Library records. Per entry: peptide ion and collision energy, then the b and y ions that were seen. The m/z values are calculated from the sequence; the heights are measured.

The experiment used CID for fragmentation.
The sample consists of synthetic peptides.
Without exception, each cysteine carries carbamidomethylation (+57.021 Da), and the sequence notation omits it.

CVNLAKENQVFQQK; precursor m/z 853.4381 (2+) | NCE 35
260.11 : 8 "b(2)"
275.17 : 9 "y(2)"
374.15 : 40 "b(3)"
403.23 : 13 "y(3)"
408.21 : 1 "b(7)(2+)"
465.23 : 5 "b(8)(2+)"
487.23 : 23 "b(4)"
529.26 : 3 "b(9)(2+)"
550.30 : 78 "y(4)"
558.27 : 36 "b(5)"
610.33 : 11 "y(10)(2+)"
649.37 : 33 "y(5)"
652.33 : 5 "b(11)(2+)"
666.87 : 4 "y(11)(2+)"
686.37 : 8 "b(6)"
716.36 : 11 "b(12)(2+)"
723.89 : 61 "y(12)(2+)"
777.43 : 19 "y(6)"
780.39 : 22 "b(13)(2+)"
815.41 : 28 "b(7)"
891.47 : 50 "y(7)"
929.45 : 14 "b(8)"
1020.51 : 100 "y(8)"
1057.51 : 23 "b(9)"
1148.61 : 95 "y(9)"
1156.58 : 57 "b(10)"
1219.64 : 81 "y(10)"
1303.65 : 38 "b(11)"
1332.73 : 19 "y(11)"
1431.70 : 21 "b(12)"
1446.77 : 14 "y(12)"
1545.84 : 1 "y(13)"
1559.76 : 9 "b(13)"

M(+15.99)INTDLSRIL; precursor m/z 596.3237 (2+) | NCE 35
245.19 : 7 "y(2)"
261.13 : 13 "b(2)"
301.21 : 1 "y(5)(2+)"
375.17 : 7 "b(3)"
401.29 : 11 "y(3)"
409.24 : 1 "y(7)(2+)"
474.23 : 100 "b(8)(2+)"
476.22 : 7 "b(4)"
488.32 : 23 "y(4)"
522.81 : 2 "y(9)(2+)"
530.78 : 76 "b(9)(2+)"
591.24 : 1 "b(5)"
601.40 : 9 "y(5)"
704.33 : 9 "b(6)"
716.43 : 13 "y(6)"
791.36 : 4 "b(7)"
817.48 : 17 "y(7)"
931.52 : 43 "y(8)"
947.46 : 34 "b(8)"
1044.60 : 1 "y(9)"
1060.55 : 3 "b(9)"

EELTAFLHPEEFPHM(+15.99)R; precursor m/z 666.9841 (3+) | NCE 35
230.11 : 1 "y(3)(2+)"
259.09 : 2 "b(2)"
278.64 : 2 "y(4)(2+)"
322.15 : 1 "y(2)"
352.17 : 8 "y(5)(2+)"
372.18 : 2 "b(3)"
416.69 : 2 "y(6)(2+)"
459.21 : 1 "y(3)"
473.22 : 1 "b(4)"
481.21 : 1 "y(7)(2+)"
519.77 : 1 "b(9)(2+)"
529.74 : 21 "y(8)(2+)"
556.27 : 7 "y(4)"
584.29 : 1 "b(10)(2+)"
598.27 : 21 "y(9)(2+)"
691.33 : 1 "b(6)"
703.33 : 2 "y(5)"
722.34 : 1 "b(12)(2+)"
728.35 : 100 "y(11)(2+)"
763.86 : 92 "y(12)(2+)"
804.41 : 1 "b(7)"
814.39 : 56 "y(13)(2+)"
832.38 : 1 "y(6)"
870.93 : 32 "y(14)(2+)"
912.92 : 1 "b(15)(2+)"
935.45 : 1 "y(15)(2+)"
941.47 : 1 "b(8)"
961.42 : 1 "y(7)"
1038.53 : 1 "b(9)"
1058.47 : 4 "y(8)"
1167.57 : 1 "b(10)"
1296.61 : 1 "b(11)"

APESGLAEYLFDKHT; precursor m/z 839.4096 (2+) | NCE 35
257.12 : 22 "y(2)"
298.14 : 8 "b(3)"
385.17 : 33 "b(4)"
385.22 : 33 "y(3)"
442.19 : 8 "b(5)"
462.23 : 1 "y(7)(2+)"
500.25 : 17 "y(4)"
555.28 : 34 "b(6)"
562.27 : 2 "y(9)(2+)"
618.82 : 2 "y(10)(2+)"
626.31 : 24 "b(7)"
647.31 : 41 "y(5)"
647.33 : 41 "y(11)(2+)"
690.84 : 55 "y(12)(2+)"
711.35 : 2 "b(13)(2+)"
755.36 : 81 "b(8)"
755.36 : 81 "y(13)(2+)"
760.40 : 37 "y(6)"
779.88 : 42 "b(14)(2+)"
803.89 : 73 "y(14)(2+)"
918.42 : 27 "b(9)"
923.46 : 70 "y(7)"
1031.50 : 35 "b(10)"
1052.50 : 53 "y(8)"
1123.54 : 85 "y(9)"
1178.57 : 24 "b(11)"
1236.63 : 18 "y(10)"
1293.60 : 100 "b(12)"
1293.65 : 100 "y(11)"
1380.68 : 29 "y(12)"
1421.69 : 47 "b(13)"
1509.72 : 12 "y(13)"
1558.75 : 1 "b(14)"
1606.77 : 1 "y(14)"

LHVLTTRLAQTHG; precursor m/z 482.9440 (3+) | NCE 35
213.10 : 3 "y(2)"
232.15 : 1 "b(4)(2+)"
251.15 : 22 "b(2)"
257.12 : 1 "y(5)(2+)"
314.15 : 1 "y(3)"
333.20 : 1 "b(6)(2+)"
350.22 : 8 "b(3)"
391.72 : 1 "y(7)(2+)"
411.25 : 4 "b(7)(2+)"
442.20 : 5 "y(4)"
442.24 : 5 "y(8)(2+)"
463.30 : 3 "b(4)"
467.80 : 2 "b(8)(2+)"
492.76 : 5 "y(9)(2+)"
503.31 : 1 "b(9)(2+)"
513.24 : 1 "y(5)"
549.31 : 30 "y(10)(2+)"
564.35 : 1 "b(5)"
567.34 : 4 "b(10)(2+)"
598.84 : 100 "y(11)(2+)"
617.87 : 4 "b(11)(2+)"
626.33 : 1 "y(6)"
665.40 : 1 "b(6)"
667.37 : 5 "y(12)(2+)"
686.40 : 2 "b(12)(2+)"
782.43 : 1 "y(7)"
821.50 : 1 "b(7)"
883.47 : 1 "y(8)"
934.58 : 1 "b(8)"
984.52 : 2 "y(9)"
1005.62 : 1 "b(9)"
1234.73 : 1 "b(11)"

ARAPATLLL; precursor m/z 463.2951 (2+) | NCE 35
132.10 : 1 "y(1)"
198.62 : 1 "b(4)(2+)"
228.15 : 2 "b(2)"
234.14 : 1 "b(5)(2+)"
245.19 : 25 "y(2)"
284.66 : 1 "b(6)(2+)"
358.27 : 4 "y(3)"
396.24 : 1 "b(4)"
397.75 : 85 "b(8)(2+)"
427.78 : 1 "y(8)(2+)"
459.32 : 1 "y(4)"
467.27 : 3 "b(5)"
530.35 : 1 "y(5)"
568.32 : 8 "b(6)"
627.41 : 3 "y(6)"
681.40 : 100 "b(7)"
698.44 : 2 "y(7)"
794.49 : 33 "b(8)"
854.55 : 1 "y(8)"

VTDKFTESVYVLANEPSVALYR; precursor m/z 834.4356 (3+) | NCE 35
296.16 : 1 "b(5)(2+)"
311.19 : 1 "y(5)(2+)"
316.15 : 4 "b(3)"
338.18 : 13 "y(2)"
403.23 : 3 "y(7)(2+)"
411.21 : 1 "b(7)(2+)"
444.25 : 3 "b(4)"
451.27 : 10 "y(3)"
504.26 : 2 "b(9)(2+)"
522.30 : 27 "y(4)"
524.77 : 3 "y(9)(2+)"
560.29 : 4 "y(10)(2+)"
585.79 : 16 "b(10)(2+)"
591.31 : 5 "b(5)"
616.84 : 8 "y(11)(2+)"
621.37 : 11 "y(5)"
635.32 : 33 "b(11)(2+)"
666.37 : 2 "y(12)(2+)"
691.86 : 39 "b(12)(2+)"
692.36 : 39 "b(6)"
708.40 : 9 "y(6)"
727.38 : 32 "b(13)(2+)"
784.40 : 4 "b(14)(2+)"
797.44 : 3 "y(14)(2+)"
805.46 : 100 "y(7)"
821.40 : 4 "b(7)"
848.93 : 30 "b(15)(2+)"
897.45 : 2 "b(16)(2+)"
905.47 : 3 "y(16)(2+)"
908.44 : 5 "b(8)"
934.50 : 20 "y(8)"
940.97 : 7 "b(17)(2+)"
990.50 : 20 "b(18)(2+)"
1007.50 : 16 "b(9)"
1026.02 : 15 "b(19)(2+)"
1029.53 : 2 "y(18)(2+)"
1048.54 : 52 "y(9)"
1082.56 : 19 "b(20)(2+)"
1093.58 : 2 "y(19)(2+)"
1119.58 : 26 "y(10)"
1164.09 : 19 "b(21)(2+)"
1170.57 : 11 "b(10)"
1201.62 : 1 "y(21)(2+)"
1232.66 : 7 "y(11)"
1269.64 : 15 "b(11)"
1331.73 : 1 "y(12)"
1382.72 : 7 "b(12)"
1453.76 : 2 "b(13)"
1494.80 : 1 "y(13)"
1567.80 : 1 "b(14)"
1593.86 : 1 "y(14)"
1696.84 : 1 "b(15)"